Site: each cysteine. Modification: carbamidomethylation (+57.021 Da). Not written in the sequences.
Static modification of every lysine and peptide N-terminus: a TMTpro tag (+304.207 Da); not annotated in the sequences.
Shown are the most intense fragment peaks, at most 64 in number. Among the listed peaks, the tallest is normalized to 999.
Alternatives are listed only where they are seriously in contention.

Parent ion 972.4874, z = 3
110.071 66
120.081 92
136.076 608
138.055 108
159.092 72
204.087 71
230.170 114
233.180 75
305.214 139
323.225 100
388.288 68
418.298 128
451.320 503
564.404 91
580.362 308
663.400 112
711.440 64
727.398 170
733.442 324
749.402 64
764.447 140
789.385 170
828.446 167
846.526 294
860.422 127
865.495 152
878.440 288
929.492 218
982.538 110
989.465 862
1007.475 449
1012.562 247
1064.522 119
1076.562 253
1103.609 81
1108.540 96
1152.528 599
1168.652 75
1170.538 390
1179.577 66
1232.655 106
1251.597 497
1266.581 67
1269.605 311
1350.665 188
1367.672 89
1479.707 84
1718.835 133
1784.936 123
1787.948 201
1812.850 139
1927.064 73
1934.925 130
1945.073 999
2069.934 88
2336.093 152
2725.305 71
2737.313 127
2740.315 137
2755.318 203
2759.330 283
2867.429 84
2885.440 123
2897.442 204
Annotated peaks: 451.320 (y1 +K) | 580.362 (y2 +E) | 982.538 (y6) | 1812.850 (y14) | 2069.934 (y16 +PC) | 418.298 (b1 +L) | 733.442 (b4 +SVE) | 846.526 (b5 +I) | 1103.609 (b7 +PC) | 2336.093 (b19) | 305.214 (intact tag)
First choice: LSVEIPCPPPVSEADSSIDEK and a calcium ion in place of two protons (+37.947 Da), position not fixed by the fragments
Assignment confidence: 40%
Precursor neutral mass: 2914.440 Da

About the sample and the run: organism=Rattus norvegicus. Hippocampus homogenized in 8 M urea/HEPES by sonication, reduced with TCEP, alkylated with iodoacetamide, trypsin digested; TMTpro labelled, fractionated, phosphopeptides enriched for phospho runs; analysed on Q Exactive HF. Sample conditions: material: hippocampus; time: aged (70 weeks old at start); tmt mix: ethanol gavage and water gavage rats; fraction: 21. Peptides were generated by digestion with trypsin. The spectra were recorded on Q Exactive HF.